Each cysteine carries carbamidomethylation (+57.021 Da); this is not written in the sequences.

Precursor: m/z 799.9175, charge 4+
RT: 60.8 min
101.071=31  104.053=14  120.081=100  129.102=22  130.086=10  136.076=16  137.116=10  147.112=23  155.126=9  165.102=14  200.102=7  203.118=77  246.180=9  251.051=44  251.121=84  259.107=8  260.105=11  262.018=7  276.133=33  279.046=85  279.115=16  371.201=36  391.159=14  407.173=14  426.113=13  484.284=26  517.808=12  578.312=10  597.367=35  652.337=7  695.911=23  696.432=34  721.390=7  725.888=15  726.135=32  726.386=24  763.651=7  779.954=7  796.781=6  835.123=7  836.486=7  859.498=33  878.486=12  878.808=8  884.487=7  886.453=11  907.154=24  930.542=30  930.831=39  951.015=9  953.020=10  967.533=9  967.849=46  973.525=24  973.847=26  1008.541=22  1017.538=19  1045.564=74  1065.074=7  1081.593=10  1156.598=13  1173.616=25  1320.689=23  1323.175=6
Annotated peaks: 147.112 y1 +K, 246.180 y2 +V, 517.808 y9²⁺, 695.911 y12²⁺ +LKD, 884.487 y15²⁺ +YVD, 953.020 y16²⁺ +H, 1017.538 y17²⁺ +E, 1081.593 y18²⁺ +K, 721.390 y18³⁺, 796.781 y20³⁺ +LL, 835.123 y21³⁺ +D, 907.154 y23³⁺ +SE, 930.831 y24³⁺ +A, 973.525 y25³⁺ +Q, 279.115 b2 +FM, 407.173 b3 +Q, 129.102 y1-H2O, 130.086 y1-NH3, 1008.541 y17-H2O²⁺, 251.121 a2, 276.133 int FAG, 101.071 immonium Q, 104.053 immonium M, 120.081 immonium F, 136.076 immonium Y
Hits: {"FMQASEDLLKEHYVDLKDRPFFAGLVK": "very strong, 99%"}
Mass error: -0.6 ppm
Explained intensity: 40%
Source protein: Nucleoside diphosphate kinase A (NME1, P15531)
Taxon: Homo sapiens
Order taken from the database: F1-M2, S5-E6, Y13-D15, L16-D18, R19-L25

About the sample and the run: Sample origin: Homo sapiens. Conditions of this sample: material: cell lysate; method: SILAC, Q Exactive; silac pair: MCF-10A vs MCF-7. For digestion, trypsin was used. Fragmentation by HCD.